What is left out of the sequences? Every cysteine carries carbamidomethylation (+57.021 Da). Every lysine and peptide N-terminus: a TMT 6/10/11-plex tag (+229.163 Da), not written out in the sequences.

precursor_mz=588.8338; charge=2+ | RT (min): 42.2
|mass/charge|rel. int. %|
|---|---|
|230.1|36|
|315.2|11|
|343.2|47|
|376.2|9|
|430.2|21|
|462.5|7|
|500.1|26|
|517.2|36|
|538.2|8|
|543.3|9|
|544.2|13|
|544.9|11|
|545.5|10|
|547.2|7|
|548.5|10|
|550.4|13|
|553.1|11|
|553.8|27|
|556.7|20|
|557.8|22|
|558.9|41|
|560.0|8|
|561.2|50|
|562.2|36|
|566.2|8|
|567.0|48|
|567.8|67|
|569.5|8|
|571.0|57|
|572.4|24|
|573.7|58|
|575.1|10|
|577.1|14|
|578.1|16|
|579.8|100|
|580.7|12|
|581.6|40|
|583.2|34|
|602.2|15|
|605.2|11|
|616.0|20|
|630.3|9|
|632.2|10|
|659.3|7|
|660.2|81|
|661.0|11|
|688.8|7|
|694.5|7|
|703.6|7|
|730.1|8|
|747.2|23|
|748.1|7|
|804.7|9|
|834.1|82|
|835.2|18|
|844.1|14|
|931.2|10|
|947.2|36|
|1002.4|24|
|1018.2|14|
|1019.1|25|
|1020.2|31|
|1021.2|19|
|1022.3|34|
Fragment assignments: y5 (517.2), y7 (747.2), y8 (834.1), b1 (343.2), b2 (430.2), b3 (561.2), b4 (660.2), b8 (1002.4), y5-NH3 (500.1), y7-NH3 (730.1), b3-H2O (543.3), a1 (315.2), prec-H2O++ (579.8), b4 iso1 (661.0), y7 iso1 (748.1), y8 iso1 (835.2)
Best match: LSMVPSSAR (0.99)
Chemical formula: C47[13C]4H90N13[15N]O15S; Error: -0.4 ppm; Backbone bonds with an ion: 5 of 8; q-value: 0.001; Protein match: FAD synthase (Flad1, Q8R123); Precursor neutral mass: 1175.653 Da

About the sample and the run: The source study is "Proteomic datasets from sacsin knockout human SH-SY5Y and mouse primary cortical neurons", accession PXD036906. Material from Mus musculus was analysed. Peptides were generated by digestion with trypsin. These are CID spectra. MS2 resolution: low (0.5 m/z tolerance).